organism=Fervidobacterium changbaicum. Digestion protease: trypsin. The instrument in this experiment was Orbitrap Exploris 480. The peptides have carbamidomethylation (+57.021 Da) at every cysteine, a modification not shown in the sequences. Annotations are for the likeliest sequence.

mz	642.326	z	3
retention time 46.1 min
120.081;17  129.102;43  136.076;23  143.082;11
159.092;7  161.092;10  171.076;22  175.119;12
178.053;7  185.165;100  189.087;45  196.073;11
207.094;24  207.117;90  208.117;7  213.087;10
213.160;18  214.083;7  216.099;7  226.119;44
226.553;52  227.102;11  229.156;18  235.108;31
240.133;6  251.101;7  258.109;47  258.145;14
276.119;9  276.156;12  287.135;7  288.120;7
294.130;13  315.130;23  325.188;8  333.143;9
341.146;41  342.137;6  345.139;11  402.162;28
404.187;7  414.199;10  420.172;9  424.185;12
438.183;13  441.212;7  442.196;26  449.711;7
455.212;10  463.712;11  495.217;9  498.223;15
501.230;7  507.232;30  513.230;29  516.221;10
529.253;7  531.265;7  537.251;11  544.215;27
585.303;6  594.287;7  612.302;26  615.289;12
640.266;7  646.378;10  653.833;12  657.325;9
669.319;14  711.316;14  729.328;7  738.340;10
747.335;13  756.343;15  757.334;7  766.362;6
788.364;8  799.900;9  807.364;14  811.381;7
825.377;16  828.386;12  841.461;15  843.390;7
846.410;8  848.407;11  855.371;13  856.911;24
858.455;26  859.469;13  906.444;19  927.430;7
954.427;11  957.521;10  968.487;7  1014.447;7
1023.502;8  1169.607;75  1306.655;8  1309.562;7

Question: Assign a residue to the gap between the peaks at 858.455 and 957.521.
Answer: Here the gap is 99.066, a match for valine (V) with its residue mass of 99.068.

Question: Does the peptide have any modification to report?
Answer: No.

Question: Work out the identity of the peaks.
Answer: 276.156: y2 +EK | 646.378: y5 +ELK | 858.455: y7 +PD | 957.521: y8 +V | 1169.607: y10 +PD | 585.303: y10²⁺ | 1306.655: y11 +H | 653.833: y11²⁺ | 856.911: y14²⁺ +DYQ | 906.444: y15²⁺ +V | 213.160: b2 +IV | 129.102: y1-H2O | 258.145: y2-H2O | 848.407: y14-NH3²⁺ | 185.165: a2 | 455.212: internal PDEL | 544.215: internal DYQH | 136.076: imm. Y

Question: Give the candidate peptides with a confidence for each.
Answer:
* IVDYQHPDVPDELKEK	near certain, 99%

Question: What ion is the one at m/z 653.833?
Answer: Ion y11²⁺ is the peak at m/z 653.833: the last 11 residues (HPDVPDELKEK), charge 2+.

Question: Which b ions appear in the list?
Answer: b2.

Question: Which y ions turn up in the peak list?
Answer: y2, y5, y7, y8, y10, y11, y14 and y15.